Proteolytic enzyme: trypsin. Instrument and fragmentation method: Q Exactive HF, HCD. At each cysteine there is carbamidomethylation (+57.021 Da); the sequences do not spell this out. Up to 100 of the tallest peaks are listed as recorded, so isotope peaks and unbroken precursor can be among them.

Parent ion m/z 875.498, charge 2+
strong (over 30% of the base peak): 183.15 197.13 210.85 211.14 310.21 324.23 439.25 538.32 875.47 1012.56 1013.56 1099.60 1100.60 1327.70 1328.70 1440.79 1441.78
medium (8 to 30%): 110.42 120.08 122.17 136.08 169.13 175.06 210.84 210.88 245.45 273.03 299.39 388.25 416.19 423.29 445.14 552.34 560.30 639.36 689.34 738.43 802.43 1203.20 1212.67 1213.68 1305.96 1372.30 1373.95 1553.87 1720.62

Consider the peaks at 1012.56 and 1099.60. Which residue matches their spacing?
The spacing comes out at 87.04. That corresponds to serine (S), residue mass 87.03.

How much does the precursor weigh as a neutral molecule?
It is 1748.981 Da, since (m/z − 1.00728) × 2 gives that value.

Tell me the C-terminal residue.
Lysine (K)

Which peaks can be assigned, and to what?
| m/z | ion |
|---|---|
| 1012.56 | y_9 |
| 1099.60 | y_10 |
| 197.13 | b_2 |
| 1327.70 | y_12 |
| 1440.79 | y_13 |
| 439.25 | internal PIID |
| 211.14 | internal PI |
| 538.32 | b_5 |
| 310.21 | b_3 |
| 1013.56 | y_9 isotope |
| 1100.60 | y_10 isotope |
| 1328.70 | y_12 isotope |
| 324.23 | internal PII |
| 183.15 | internal PI-CO |
| 1441.78 | y_13 isotope |
| 689.34 | y_6 |
| 1212.67 | y_11 |
| 169.13 | a_2 |
| 552.34 | internal PIIDI |
| 560.30 | y_5 |
| 639.36 | internal PIIDIS |
| 1553.87 | y_14 |
| 738.43 | b_7 |
| 1213.68 | y_11 isotope |
| 802.43 | y_7 |
| 388.25 | y_3 |
| 423.29 | b_4 |

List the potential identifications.
VPIIDISPLIEGDQIK
How sure: very high, 99%

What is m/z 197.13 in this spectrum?
m/z 197.13 is assigned as b_2, that is, the first 2 residues (VP), charge 1+.